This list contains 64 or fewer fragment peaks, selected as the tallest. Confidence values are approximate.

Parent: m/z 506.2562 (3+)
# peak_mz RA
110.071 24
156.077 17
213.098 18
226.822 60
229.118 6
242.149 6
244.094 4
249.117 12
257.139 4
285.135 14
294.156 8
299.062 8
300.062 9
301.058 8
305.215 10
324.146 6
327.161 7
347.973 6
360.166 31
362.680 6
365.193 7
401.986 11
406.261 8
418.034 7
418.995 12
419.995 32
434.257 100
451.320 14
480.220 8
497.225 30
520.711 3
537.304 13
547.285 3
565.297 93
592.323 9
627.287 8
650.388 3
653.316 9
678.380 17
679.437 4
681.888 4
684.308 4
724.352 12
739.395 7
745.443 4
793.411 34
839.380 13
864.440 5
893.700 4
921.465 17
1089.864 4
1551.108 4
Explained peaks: 156.077 -> y1 +H, 213.098 -> y2 +G, 360.166 -> y3 +F, 497.225 -> y4 +H, 249.117 -> y4^2, 653.316 -> y6 +GV, 327.161 -> y6^2, 724.352 -> y7 +A, 362.680 -> y7^2, 839.380 -> y8 +D, 434.257 -> b1 +[TMTpro]-E, 565.297 -> b2 +M, 678.380 -> b3 +L, 793.411 -> b4 +D, 864.440 -> b5 +A, 921.465 -> b6 +G, 547.285 -> b2-H2O, 406.261 -> a1, 537.304 -> a2, 650.388 -> a3, 229.118 -> internal LD, 244.094 -> internal DAG, 257.139 -> internal HF-CO, 285.135 -> internal HF, 294.156 -> internal GVH, 365.193 -> internal AGVH, 110.071 -> Imm-H, 305.215 -> tag ion
Rank 1: [TMTpro]-EMLDAGVHFGH
Estimated confidence: secure
Mods: a TMTpro tag on the N-terminus | Formula: C61[13C]7H102N16[15N]2O19S | Monoisotopic mass: 1515.7465 Da | Mass error: +0.2 ppm | Matched intensity: 68% | Backbone bonds with an ion: 10 of 10 | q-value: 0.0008 | Protein's organism: Bdellovibrio bacteriovorus | Neutral mass: 1515.747 Da | Specificity: one end was not made by the enzyme

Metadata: Protease used: trypsin. Acquisition instrument: Orbitrap Fusion Lumos.